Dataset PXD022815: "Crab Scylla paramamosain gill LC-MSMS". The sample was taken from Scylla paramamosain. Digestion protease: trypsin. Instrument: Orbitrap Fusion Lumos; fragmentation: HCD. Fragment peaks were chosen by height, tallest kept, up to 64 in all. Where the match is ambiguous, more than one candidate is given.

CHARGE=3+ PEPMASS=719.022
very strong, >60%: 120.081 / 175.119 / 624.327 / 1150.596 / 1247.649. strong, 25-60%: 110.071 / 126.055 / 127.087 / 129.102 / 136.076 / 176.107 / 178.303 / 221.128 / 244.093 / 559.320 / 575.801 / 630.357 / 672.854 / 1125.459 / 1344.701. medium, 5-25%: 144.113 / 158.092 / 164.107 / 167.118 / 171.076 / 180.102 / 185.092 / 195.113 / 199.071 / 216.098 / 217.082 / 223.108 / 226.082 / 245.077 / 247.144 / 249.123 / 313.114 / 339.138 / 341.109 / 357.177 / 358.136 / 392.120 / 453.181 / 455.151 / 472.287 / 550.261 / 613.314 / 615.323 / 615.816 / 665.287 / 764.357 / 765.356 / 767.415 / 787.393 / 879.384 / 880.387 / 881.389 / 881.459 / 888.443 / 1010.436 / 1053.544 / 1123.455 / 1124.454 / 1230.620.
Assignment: GGNENELPPPPTANHASPSIR
ID confidence: 98%
Other contenders: -
Theoretical neutral mass: 2154.0454 Da
Share of listed intensity explained: 54%
Bond coverage: 11 of 20
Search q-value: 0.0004
Protein match: Glycerol kinase 5 (O3P69_016676, A0AAW0SY08)
Location: 1235-1255
Observed mass: 2154.044 Da
Peak assignments:
mz,ion
175.119,y1 +R
472.287,y4 +PSI
559.320,y5 +S
630.357,y6 +A
767.415,y7 +H
881.459,y8 +N
1053.544,y10 +TA
1150.596,y11 +P
575.801,y11++
1247.649,y12 +P
624.327,y12++
1344.701,y13 +P
672.854,y13++
358.136,b4
158.092,y1-NH3
1230.620,y12-NH3
615.323,y12-H2O++
615.816,y12-NH3++
341.109,b4-NH3
455.151,b5-NH3
167.118,int PP-CO
185.092,int SP
195.113,int PP
216.098,int NE-CO
226.082,int NE-H2O
244.093,int NE
357.177,int NEL
110.071,imm. H